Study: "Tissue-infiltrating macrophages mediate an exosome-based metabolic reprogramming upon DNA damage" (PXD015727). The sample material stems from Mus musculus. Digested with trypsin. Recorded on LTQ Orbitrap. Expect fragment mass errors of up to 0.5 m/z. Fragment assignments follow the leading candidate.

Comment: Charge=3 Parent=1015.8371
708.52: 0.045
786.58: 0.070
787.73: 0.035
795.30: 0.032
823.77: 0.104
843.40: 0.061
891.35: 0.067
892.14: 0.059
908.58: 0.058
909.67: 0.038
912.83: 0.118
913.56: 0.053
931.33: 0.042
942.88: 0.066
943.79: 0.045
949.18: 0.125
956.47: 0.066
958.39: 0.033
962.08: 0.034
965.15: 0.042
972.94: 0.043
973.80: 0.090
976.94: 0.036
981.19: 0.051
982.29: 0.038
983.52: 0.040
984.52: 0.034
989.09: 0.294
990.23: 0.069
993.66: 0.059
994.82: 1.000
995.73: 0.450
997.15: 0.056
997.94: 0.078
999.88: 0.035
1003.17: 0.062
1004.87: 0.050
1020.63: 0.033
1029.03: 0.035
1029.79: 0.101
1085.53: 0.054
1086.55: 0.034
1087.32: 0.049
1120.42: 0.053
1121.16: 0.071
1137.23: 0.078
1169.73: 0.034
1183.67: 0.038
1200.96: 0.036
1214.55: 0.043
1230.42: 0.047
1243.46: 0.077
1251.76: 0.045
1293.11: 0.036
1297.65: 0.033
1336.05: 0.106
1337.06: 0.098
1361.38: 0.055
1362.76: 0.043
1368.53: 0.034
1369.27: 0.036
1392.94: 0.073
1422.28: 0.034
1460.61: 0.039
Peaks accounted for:
m/z 708.52: y6
m/z 956.47: y8
m/z 1085.53: y9
m/z 1214.55: y10
m/z 1460.61: y12
m/z 823.77: y14^2
m/z 965.15: y17^2
m/z 912.83: y24^3
Suggested sequence: YFSM(ox)TEVDKLGIGKVM(ox)EETFSYLLGR
Match confidence: 99%
Also possible: none
Calculated monoisotopic mass: 3044.4875 Da; Precursor error: +0.6 ppm; Intensity explained: 10%; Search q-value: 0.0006; From protein: Arginase-1 (Arg1, Q61176); Protein positions: 197-222; Protein's organism: Mus musculus; Observed mass: 3044.489 Da; Stretches of unproven order: Y1-F2, S3-K9, L10-I12, G13-K14, V15-M16, T19-F20, S21-R26